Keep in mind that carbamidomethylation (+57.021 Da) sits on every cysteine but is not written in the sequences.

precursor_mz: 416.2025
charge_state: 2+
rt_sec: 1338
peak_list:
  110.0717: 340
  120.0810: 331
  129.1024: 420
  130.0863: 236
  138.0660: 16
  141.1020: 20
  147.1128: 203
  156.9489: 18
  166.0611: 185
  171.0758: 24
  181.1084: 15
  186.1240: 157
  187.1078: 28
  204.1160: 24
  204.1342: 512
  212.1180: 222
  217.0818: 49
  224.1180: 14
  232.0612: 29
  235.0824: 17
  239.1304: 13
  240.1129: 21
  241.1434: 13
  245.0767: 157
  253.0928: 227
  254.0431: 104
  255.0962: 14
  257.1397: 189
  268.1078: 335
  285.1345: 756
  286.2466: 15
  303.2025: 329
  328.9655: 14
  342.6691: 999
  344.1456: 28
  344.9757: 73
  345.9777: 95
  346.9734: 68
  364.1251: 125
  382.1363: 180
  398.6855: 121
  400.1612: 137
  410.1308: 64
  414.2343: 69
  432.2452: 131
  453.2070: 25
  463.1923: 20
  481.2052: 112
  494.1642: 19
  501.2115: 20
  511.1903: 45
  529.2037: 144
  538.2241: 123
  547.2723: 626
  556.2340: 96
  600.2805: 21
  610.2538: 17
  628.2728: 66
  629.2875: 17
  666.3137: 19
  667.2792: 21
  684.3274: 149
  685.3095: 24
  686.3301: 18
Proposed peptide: FHDEVGK (0.70); FHN[+0.9840]EVGK (0.20)
Measured neutral mass: 830.390 Da
Annotation, taking the likeliest candidate: 342.6691 y6^2, 285.1345 b2, 547.2723 y5, 204.1342 y2, 129.1024 y1-H2O, 110.0717 imm H, 120.0810 imm F, 303.2025 y3, 130.0863 y1-NH3, 253.0928 int HD, 147.1128 y1, 257.1397 a2, 382.1363 int HDE, 245.0767 int DE, 186.1240 y2-H2O, 684.3274 y6, 529.2037 b4, 400.1612 b3, 432.2452 y4, 364.1251 int HDE-H2O, 481.2052 int HDEV, 414.2343 y4-H2O, 628.2728 b5, 217.0818 int DE-CO, 511.1903 b4-H2O, 187.1078 y2-NH3, 344.1456 int DEV, 600.2805 a5, 667.2792 b6-H2O, 501.2115 a4, 666.3137 y6-H2O

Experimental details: The sample analysed here came from Homo sapiens. The sample was digested using trypsin. Precursor fragmentation: HCD.